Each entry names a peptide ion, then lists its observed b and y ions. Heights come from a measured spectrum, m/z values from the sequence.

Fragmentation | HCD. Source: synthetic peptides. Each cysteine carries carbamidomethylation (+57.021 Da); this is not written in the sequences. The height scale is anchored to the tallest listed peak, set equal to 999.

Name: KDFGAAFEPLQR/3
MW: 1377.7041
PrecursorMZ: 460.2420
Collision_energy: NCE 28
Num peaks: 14
175.119 60 y1
244.129 30 b2
257.161 440 y4 2+
303.178 80 y2
391.198 20 b3
395.216 10 y6 2+
416.262 90 y3
513.314 999 y4
519.256 110 b5
590.293 460 b6
642.357 130 y5
737.362 300 b7
789.425 40 y6
866.404 90 b8

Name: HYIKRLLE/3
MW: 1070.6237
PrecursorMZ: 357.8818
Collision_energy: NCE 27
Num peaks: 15
148.060 999 y1
261.145 80 y2
301.130 360 b2
329.716 10 y5 2+
349.708 340 b5 2+
386.258 70 y6 2+
406.250 290 b6 2+
414.214 90 b3
462.793 769 b7 2+
467.790 250 y7 2+
530.330 160 y4
658.425 180 y5
698.410 50 b5
771.509 30 y6
811.494 20 b6

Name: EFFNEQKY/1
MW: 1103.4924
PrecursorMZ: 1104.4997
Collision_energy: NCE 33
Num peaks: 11
277.118 999 b2
310.176 649 y2
424.187 350 b3
438.235 360 y3
538.230 430 b4
567.277 240 y4
667.272 849 b5
681.320 450 y5
795.331 170 b6
828.389 270 y6
923.426 170 b7

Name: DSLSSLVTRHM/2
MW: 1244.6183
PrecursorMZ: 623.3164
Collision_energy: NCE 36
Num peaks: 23
150.058 308 y1
203.066 617 b2
287.117 436 y2
316.150 287 b3
322.171 32 y5 2+
378.713 74 y6 2+
403.182 202 b4
422.229 138 y7 2+
443.218 191 y3
465.745 308 y8 2+
490.214 42 b5
522.287 170 y9 2+
544.266 691 y4
548.791 42 b10 2+
565.803 106 y10 2+
603.298 32 b6
643.334 808 y5
756.419 393 y6
843.451 659 y7
930.483 999 y8
959.516 106 b9
1043.567 74 y9
1096.575 11 b10

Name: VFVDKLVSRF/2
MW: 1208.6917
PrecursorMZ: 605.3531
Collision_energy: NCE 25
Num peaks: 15
166.086 999 y1
247.144 430 b2
346.213 90 b3
375.237 80 y6 2+
409.219 150 y3
461.239 100 b4
482.285 250 y8 2+
508.288 270 y4
522.814 240 b9 2+
555.819 470 y9 2+
621.372 410 y5
702.419 190 b6
749.467 180 y6
864.494 450 y7
963.562 380 y8

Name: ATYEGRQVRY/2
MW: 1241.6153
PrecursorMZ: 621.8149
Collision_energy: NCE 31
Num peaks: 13
173.092 290 b2
182.081 819 y1
336.155 70 b3
338.182 160 y2
389.720 809 y6 2+
437.251 80 y3
454.241 90 y7 2+
531.278 999 b9 2+
535.773 190 y8 2+
565.309 250 y4
678.321 150 b6
806.379 60 b7
905.448 240 b8

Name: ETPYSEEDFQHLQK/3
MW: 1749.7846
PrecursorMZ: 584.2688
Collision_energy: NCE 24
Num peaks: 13
147.113 40 y1
231.098 160 b2
275.171 20 y2
388.255 20 y3
400.724 40 y6 2+
522.759 60 y8 2+
525.314 40 y4
587.280 80 y9 2+
630.796 440 y10 2+
712.328 220 y11 2+
760.854 999 y12 2+
800.441 20 y6
1260.585 40 y10

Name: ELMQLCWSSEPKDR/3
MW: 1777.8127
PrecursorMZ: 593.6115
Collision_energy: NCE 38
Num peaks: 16
175.119 430 y1
243.134 270 b2
258.150 110 y4 2+
290.146 80 y2
409.704 70 y7 2+
418.241 80 y3
502.743 120 y8 2+
515.294 959 y4
582.759 130 y9 2+
639.301 70 y10 2+
644.336 140 y5
731.368 410 y6
818.400 999 y7
1004.480 529 y8
1164.510 260 y9
1277.594 80 y10

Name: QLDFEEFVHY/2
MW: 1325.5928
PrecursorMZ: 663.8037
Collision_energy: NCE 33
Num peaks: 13
182.081 20 y1
242.150 80 b2
319.140 999 y2
357.177 40 b3
418.208 150 y3
485.719 20 y7 2+
565.277 170 y4
573.267 50 b9 2+
694.320 250 y5
823.362 300 y6
970.430 150 y7
1085.457 270 y8
1198.542 30 y9

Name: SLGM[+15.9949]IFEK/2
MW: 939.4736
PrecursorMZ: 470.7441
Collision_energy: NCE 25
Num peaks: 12
147.113 40 y1
201.123 270 b2
258.145 40 b3
276.155 30 y2
370.686 20 y6 2+
405.180 20 b4
423.224 60 y3
427.228 100 y7 2+
536.308 50 y4
683.343 40 y5
740.365 999 y6
853.449 20 y7

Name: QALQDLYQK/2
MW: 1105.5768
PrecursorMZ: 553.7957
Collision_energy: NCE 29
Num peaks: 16
147.113 410 y1
200.103 280 b2
275.171 320 y2
313.187 320 b3
397.706 100 y6 2+
438.235 490 y3
454.248 150 y7 2+
551.319 480 y4
556.273 40 b5
666.346 999 y5
669.357 30 b6
794.404 669 y6
832.420 20 b7
907.488 749 y7
960.479 40 b8
978.525 210 y8